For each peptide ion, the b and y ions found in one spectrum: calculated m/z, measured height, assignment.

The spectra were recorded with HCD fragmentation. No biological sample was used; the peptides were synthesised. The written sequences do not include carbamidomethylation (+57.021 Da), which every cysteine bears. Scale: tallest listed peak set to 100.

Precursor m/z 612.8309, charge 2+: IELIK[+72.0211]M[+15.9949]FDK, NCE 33
147.113(22) [y1]
243.134(100) [b2]
262.140(6) [y2]
356.218(22) [b3]
409.208(11) [y3]
435.225(6) [y6^2]
556.244(20) [y4]
756.360(49) [y5]
869.444(29) [y6]
982.528(30) [y7]
1111.570(14) [y8]

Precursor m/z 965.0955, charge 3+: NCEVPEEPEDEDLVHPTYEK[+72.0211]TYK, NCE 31
147.113(16) [y1]
310.176(17) [y2]
411.224(9) [y3]
611.340(10) [y4]
619.806(2) [y9^2]
725.882(2) [y11^2]
740.383(2) [y5]
783.396(4) [y12^2]
847.917(3) [y13^2]
896.870(1) [b15^2]
903.446(21) [y6]
905.431(13) [y14^2]
969.952(3) [y15^2]
1004.494(2) [y7]
1018.478(60) [y16^2]
1083.000(12) [y17^2]
1101.546(82) [y8]
1147.521(3) [y18^2]
1196.047(100) [y19^2]
1238.605(46) [y9]
1245.582(12) [y20^2]
1337.674(11) [y10]
1450.758(4) [y11]
1565.785(1) [y12]
1938.897(1) [y15]

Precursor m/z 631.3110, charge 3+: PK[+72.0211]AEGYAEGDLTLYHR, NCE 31
175.119(100) [y1]
238.124(14) [y3^2]
294.666(6) [y4^2]
298.176(19) [b2]
312.178(9) [y2]
369.213(11) [b3]
475.241(16) [y3]
488.225(2) [b9^2]
498.256(20) [b4]
545.738(6) [b10^2]
552.278(24) [y9^2]
555.277(8) [b5]
587.796(6) [y10^2]
588.325(43) [y4]
689.373(43) [y5]
697.839(1) [y12^2]
718.341(11) [b6]
789.378(6) [b7]
790.878(2) [b14^2]
797.878(5) [y14^2]
917.484(7) [y7]
918.420(3) [b8]
974.505(12) [y8]
1090.469(1) [b10]
1103.548(12) [y9]

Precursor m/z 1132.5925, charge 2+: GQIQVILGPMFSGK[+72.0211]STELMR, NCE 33
175.119(46) [y1]
186.087(46) [b2]
299.171(46) [b3]
526.298(18) [b5]
639.382(10) [b6]
993.503(15) [y8]
1080.535(16) [y9]
1455.697(51) [y12]
1512.719(100) [y13]
1625.803(46) [y14]
1738.887(27) [y15]

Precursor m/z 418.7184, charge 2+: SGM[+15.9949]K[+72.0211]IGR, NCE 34
145.061(14) [b2]
175.119(85) [y1]
232.140(71) [y2]
273.174(5) [y4^2]
292.096(11) [b3]
345.224(75) [y3]
346.692(7) [y5^2]
492.212(4) [b4]
545.341(100) [y4]
692.376(10) [y5]
749.397(7) [y6]

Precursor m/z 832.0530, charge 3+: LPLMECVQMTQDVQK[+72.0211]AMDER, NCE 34
175.119(47) [y1]
211.144(27) [b2]
304.162(100) [y2]
324.228(15) [b3]
411.195(8) [y6^2]
419.188(31) [y3]
550.229(42) [y4]
584.311(24) [b5]
621.266(85) [y5]
821.382(84) [y6]
949.441(72) [y7]
1048.509(37) [y8]
1163.536(55) [y9]
1291.595(21) [y10]
1392.642(11) [y11]
1523.683(9) [y12]